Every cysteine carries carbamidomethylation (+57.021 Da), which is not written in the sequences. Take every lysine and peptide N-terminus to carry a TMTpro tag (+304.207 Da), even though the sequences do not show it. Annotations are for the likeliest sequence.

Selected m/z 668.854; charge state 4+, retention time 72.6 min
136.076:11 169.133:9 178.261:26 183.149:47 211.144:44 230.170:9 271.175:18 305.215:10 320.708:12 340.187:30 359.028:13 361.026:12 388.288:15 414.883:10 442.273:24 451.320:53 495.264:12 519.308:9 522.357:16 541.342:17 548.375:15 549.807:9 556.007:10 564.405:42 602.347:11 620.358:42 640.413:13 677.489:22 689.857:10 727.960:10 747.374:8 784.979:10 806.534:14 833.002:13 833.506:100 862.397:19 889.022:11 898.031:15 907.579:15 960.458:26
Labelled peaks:
689.857 y12 2+
747.374 y13 2+ +D
862.397 y15 2+ +DD
960.458 y17 2+ +PV
442.273 b1 +H
541.342 b2 +V
271.175 b2 2+
640.413 b3 +V
320.708 b3 2+
305.215 intact tag
Assignment: HVVLPVDDDSDLNVVASFDRR [0.90]
Bond coverage: 7 of 20
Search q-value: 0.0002
Protein: Retinoblastoma-binding protein 5 (Rbbp5, Q8BX09)
Precursor neutral mass: 2671.387 Da
Order taken from the database: P5-V6, S10-R21

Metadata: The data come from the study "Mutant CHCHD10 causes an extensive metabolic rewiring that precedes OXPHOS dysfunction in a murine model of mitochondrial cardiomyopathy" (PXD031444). The sample was prepared from Mus musculus. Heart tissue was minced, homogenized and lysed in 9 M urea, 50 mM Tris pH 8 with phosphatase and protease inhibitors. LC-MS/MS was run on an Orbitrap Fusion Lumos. Sample details: material: heart. Proteolytic enzyme: trypsin. Recorded with HCD fragmentation (instrument: Orbitrap Fusion Lumos).